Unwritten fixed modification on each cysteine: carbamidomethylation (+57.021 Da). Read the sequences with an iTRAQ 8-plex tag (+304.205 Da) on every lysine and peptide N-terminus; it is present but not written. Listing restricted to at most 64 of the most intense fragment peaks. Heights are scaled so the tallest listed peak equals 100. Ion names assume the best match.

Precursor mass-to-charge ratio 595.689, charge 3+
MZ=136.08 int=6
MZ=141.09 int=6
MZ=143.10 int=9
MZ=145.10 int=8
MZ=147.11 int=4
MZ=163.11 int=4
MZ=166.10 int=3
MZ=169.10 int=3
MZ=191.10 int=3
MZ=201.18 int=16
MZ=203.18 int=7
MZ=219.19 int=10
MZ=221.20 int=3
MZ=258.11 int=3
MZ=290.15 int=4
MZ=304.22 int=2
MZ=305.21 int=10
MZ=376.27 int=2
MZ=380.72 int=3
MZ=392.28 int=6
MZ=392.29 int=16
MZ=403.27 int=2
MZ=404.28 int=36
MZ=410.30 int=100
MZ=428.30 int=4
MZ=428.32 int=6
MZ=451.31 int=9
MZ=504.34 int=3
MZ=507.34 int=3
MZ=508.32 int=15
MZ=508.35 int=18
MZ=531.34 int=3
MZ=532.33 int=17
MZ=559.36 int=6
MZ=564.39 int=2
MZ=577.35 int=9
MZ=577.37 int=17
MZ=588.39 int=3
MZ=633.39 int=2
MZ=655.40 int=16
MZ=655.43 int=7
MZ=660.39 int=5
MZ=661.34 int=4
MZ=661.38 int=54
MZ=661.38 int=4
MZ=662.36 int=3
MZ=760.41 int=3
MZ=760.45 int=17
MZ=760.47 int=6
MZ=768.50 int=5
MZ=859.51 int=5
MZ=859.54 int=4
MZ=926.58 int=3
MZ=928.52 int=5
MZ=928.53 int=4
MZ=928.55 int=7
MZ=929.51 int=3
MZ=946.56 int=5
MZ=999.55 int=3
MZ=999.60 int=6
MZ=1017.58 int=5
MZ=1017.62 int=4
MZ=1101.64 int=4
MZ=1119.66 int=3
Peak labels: 451.31 y1+; 508.35 y2+; 655.40 y3+; 768.50 y4+; 926.58 y6+; 404.28 b1+; 532.33 b2+; 661.38 b3+; 760.45 b4+; 859.51 b5+; 946.56 b6+; 1017.58 b7+; 928.53 b6-H2O+; 929.51 b6-NH3+; 999.60 b7-H2O+; 504.34 a2+; 633.39 a3+
ID: VQEVVSAIFGK - 99%
Modifications: only the fixed ones | Calculated monoisotopic mass: 1784.0657 Da | Explained intensity: 28% | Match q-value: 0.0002 | Neutral mass: 1784.045 Da | Order not shown by the fragments: none

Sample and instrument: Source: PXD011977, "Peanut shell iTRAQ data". The sample analysed here came from Arachis hypogaea. The digest was prepared with trypsin. The instrument in this experiment was TripleTOF 5600.